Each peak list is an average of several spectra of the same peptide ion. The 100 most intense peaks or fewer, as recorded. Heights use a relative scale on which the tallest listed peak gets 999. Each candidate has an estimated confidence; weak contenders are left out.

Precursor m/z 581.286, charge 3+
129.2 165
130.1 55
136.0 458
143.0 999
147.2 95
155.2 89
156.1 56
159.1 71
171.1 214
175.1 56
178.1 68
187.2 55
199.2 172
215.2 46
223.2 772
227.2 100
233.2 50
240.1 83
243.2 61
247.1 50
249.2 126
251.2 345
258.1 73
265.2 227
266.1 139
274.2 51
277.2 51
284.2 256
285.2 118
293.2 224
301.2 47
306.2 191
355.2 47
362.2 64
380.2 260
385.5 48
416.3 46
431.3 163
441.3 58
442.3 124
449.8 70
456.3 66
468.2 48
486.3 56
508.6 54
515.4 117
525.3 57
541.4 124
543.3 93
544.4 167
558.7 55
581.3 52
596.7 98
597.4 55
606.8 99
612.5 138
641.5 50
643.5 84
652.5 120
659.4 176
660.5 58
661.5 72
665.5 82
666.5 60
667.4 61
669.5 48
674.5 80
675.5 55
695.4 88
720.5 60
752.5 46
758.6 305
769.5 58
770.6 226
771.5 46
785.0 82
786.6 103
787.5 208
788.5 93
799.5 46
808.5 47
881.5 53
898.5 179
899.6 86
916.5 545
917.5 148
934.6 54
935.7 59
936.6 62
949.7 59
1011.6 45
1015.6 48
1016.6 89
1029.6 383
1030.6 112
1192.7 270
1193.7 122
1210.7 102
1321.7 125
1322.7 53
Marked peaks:
mz,ion
147.2,y1
284.2,y2
431.3,y3
544.4,y4
659.4,y5
787.5,y6
916.5,y7
1029.6,y8
515.4,y8²⁺
1192.7,y9
1321.7,y10
661.5,y10²⁺
786.6,y12²⁺
171.1,b2
258.1,b3
129.2,y1-H2O
641.5,y5-H2O
769.5,y6-H2O
898.5,y7-H2O
1011.6,y8-H2O
652.5,y10-H2O²⁺
240.1,b3-H2O
695.4,b6-H2O
143.0,a2 or y2²⁺
136.0,imm. Y
660.5,y5 iso1
788.5,y6 iso1
899.6,y7-H2O iso1
917.5,y7 iso1
1030.6,y8 iso1
1193.7,y9 iso1
1322.7,y10 iso1
Best candidate: GLSYEYIEQDLFHK (very high)
Explained intensity: 46% | Cleavages seen: 12 of 13

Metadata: The sample was prepared from Zea mays. Tandem mass spectra were obtained by HCD. Fragment masses are of low resolution, good to about 0.5 m/z.